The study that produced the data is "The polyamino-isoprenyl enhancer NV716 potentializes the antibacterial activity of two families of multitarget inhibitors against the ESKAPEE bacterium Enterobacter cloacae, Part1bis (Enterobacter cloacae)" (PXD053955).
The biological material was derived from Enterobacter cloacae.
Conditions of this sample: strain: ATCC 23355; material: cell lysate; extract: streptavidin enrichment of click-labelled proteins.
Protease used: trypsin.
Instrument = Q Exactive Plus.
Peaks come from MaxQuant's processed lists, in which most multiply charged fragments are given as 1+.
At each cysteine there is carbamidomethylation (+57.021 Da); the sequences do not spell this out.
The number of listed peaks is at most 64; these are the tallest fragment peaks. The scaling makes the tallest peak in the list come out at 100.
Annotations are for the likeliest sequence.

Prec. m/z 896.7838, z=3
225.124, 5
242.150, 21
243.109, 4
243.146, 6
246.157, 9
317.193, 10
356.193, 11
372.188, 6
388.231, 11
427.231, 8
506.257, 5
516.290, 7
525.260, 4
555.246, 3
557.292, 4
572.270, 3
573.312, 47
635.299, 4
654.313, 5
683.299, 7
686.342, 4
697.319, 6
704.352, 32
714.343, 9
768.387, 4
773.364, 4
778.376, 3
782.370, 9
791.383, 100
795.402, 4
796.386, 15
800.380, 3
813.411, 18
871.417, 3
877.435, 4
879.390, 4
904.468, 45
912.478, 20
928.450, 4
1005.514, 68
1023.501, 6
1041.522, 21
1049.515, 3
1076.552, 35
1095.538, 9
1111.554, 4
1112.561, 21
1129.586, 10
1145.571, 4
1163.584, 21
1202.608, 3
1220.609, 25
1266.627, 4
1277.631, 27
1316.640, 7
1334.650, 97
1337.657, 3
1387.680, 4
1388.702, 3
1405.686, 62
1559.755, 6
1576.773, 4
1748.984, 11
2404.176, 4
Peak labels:
246.157	y2 +AR
317.193	y3 +A
388.231	y4 +A
516.290	y5 +Q
573.312	y6 +G
704.352	y7 +M
791.383	y8 +S
904.468	y9 +L
1005.514	y10 +T
1076.552	y11 +A
1163.584	y12 +S
1220.609	y13 +G
1277.631	y14 +G
1334.650	y15 +G
1405.686	y16 +A
242.150	b2 +IQ
356.193	b3 +N
427.231	b4 +A
714.343	b7 +GTE
813.411	b8 +V
912.478	b9 +V
1041.522	b10 +E
1112.561	b11 +A
1145.571	y12-H2O
1316.640	y15-H2O
1387.680	y16-H2O
1559.755	y17-NH3
225.124	b2-NH3
697.319	b7-NH3
795.402	b8-H2O
796.386	b8-NH3
1095.538	b11-NH3
1266.627	b12-NH3
1049.515	b22-H2O²⁺
243.109	internal QN
243.146	internal AK(carb)
372.188	internal EAK(carb)
Potential peptides:
1) IQNAGTEVVEAK(carb)AGGGSATLSMGQAAAR: fairly high, 90%
PTMs: carbamylation on K12
Chemical formula: C109H186N36O41S
Precursor error: -0.0 ppm
Share of listed intensity explained: 86%
Bond coverage: 23 of 27
From protein: Malate dehydrogenase (mdh, A0A7H8UCD5)
Precursor neutral mass: 2687.330 Da